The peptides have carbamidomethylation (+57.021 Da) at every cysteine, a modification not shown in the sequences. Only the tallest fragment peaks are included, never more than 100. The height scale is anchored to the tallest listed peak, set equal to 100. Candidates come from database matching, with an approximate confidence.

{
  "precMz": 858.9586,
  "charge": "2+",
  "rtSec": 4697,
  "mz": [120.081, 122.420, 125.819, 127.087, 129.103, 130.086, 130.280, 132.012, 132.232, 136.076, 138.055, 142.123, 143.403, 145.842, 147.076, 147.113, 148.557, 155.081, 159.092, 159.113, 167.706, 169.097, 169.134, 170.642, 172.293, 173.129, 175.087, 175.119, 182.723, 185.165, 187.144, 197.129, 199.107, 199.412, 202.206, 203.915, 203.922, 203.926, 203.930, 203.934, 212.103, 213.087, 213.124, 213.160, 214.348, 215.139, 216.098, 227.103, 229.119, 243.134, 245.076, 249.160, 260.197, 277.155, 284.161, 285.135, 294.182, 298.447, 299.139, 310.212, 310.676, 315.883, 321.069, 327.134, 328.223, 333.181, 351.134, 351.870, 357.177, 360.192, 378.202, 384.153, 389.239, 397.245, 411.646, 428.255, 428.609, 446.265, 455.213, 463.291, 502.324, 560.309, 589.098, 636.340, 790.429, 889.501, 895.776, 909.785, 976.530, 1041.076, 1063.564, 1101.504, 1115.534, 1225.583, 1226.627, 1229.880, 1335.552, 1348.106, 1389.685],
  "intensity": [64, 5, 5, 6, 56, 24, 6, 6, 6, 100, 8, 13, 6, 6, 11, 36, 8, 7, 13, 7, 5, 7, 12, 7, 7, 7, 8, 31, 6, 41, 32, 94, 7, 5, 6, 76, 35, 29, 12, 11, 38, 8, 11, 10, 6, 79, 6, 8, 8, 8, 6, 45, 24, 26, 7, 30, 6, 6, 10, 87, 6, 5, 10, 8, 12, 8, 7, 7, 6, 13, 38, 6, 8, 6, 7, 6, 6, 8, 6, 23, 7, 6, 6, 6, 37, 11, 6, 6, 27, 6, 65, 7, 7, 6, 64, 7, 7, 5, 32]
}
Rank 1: ITLYYSSVSSNLELK [99%]
Modifications: none
Molecular formula: C78H125N17O26
Precursor error: +2.6 ppm
Cleavages seen: 11 of 14
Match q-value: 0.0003
Observed mass: 1715.903 Da
Residues the ladder does not order: I1-T2, S9-N11
Identified fragments: 129.103 = y1-H2O, 130.086 = y1-NH3, 136.076 = immonium Y, 147.113 = y1, 187.144 = a2, 197.129 = b2-H2O, 215.139 = b2, 243.134 = LE internal, 249.160 = LY-CO internal, 260.197 = y2, 277.155 = LY internal, 299.139 = YY-CO internal, 310.212 = b3-H2O, 327.134 = YY internal, 328.223 = b3, 357.177 = NLE internal, 360.192 = TLY-H2O internal, 378.202 = TLY internal, 389.239 = y3, 502.324 = y4, 636.340 = b5-H2O, 790.429 = y7, 889.501 = y8, 976.530 = y9, 1063.564 = y10, 1226.627 = y11, 1389.685 = y12

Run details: The proteins had been digested by trypsin. Source instrument: Q Exactive.